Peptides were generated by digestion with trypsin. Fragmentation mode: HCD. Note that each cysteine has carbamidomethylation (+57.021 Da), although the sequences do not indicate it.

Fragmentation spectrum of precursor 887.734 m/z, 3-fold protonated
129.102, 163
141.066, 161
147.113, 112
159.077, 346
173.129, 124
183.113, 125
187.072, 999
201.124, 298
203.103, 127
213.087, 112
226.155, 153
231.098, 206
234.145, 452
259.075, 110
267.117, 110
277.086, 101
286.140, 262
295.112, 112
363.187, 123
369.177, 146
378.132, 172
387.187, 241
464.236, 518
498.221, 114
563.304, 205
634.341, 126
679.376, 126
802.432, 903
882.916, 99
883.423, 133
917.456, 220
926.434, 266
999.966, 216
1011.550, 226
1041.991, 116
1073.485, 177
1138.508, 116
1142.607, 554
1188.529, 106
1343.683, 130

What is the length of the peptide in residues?
Length: 24 residues.

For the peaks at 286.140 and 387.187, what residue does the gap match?
The spacing comes out at 101.047. That corresponds to threonine (T), residue mass 101.048.

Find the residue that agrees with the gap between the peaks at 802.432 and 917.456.
The interval measures 115.024 and matches aspartate (D), residue mass 115.027.

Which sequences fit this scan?
1. GEVTEM(ox)FSYEESNPKDPAAVTESK [confident, 99%]

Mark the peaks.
{"y1": 147.113, "y2": 234.145, "y3": 363.187, "y4": 464.236, "y5": 563.304, "y6": 634.341, "y8": 802.432, "y9": 917.456, "y11": 1142.607, "y13": 1343.683, "y16^2+": 882.916, "y17^2+": 926.434, "y18^2+": 999.966, "y19^2+": 1073.485, "y21^2+": 1188.529, "b2": 187.072, "b3": 286.140, "b4": 387.187, "y1-H2O": 129.102, "b4-H2O": 369.177, "b5-H2O": 498.221, "a2": 159.077, "int VT-CO": 173.129, "int VT-H2O": 183.113, "int VT": 201.124, "int TE-CO": 203.103, "int DP": 213.087, "int PK": 226.155, "int TE": 231.098, "int EM(ox)-H2O": 259.075, "int M(ox)F-CO": 267.117, "int EM(ox)": 277.086, "int M(ox)F": 295.112, "int TEM(ox)": 378.132, "y16^2+ M+1": 883.423}

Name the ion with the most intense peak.
m/z 187.072 corresponds to b2, i.e. the first 2 residues (GE), charge 1+.